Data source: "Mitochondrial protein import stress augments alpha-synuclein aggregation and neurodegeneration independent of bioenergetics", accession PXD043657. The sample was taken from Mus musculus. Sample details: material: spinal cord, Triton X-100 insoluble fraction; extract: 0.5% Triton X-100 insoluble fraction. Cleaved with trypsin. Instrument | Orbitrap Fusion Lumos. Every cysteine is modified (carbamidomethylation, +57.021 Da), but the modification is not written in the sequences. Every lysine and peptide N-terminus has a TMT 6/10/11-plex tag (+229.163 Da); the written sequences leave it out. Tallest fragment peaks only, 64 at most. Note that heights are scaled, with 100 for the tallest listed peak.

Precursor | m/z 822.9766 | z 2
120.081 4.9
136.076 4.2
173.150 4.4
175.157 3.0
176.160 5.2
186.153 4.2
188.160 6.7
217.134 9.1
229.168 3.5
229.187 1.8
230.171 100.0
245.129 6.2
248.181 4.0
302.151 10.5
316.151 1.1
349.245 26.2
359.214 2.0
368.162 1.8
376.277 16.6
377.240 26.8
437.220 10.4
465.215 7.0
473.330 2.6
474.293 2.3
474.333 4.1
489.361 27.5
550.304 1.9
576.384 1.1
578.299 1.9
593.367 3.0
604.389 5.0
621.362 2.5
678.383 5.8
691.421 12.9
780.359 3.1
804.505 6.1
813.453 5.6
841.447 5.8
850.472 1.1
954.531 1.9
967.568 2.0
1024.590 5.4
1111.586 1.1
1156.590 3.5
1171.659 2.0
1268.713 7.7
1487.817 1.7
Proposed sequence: FPFGYISDLK
Posterior probability: 99%
Lower-ranked matches: none found
Mods: only the fixed ones | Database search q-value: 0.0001 | Precursor neutral mass: 1643.939 Da | Order not shown by the fragments: none
Peak annotations: 120.081 imm F; 136.076 imm Y; 217.134 int. PF-CO; 230.171 intact tag; 245.129 int. PF; 302.151 int. PFG; 316.151 int. ISD; 349.245 a1; 368.162 int. FGY; 376.277 y1; 377.240 b1; 465.215 int. PFGY; 474.293 b2; 489.361 y2; 578.299 int. PFGYI; 593.367 a3; 604.389 y3; 621.362 b3; 678.383 b4; 691.421 y4; 804.505 y5; 813.453 a5; 841.447 b5; 954.531 b6; 967.568 y6; 1024.590 y7; 1156.590 b8; 1171.659 y8; 1268.713 y9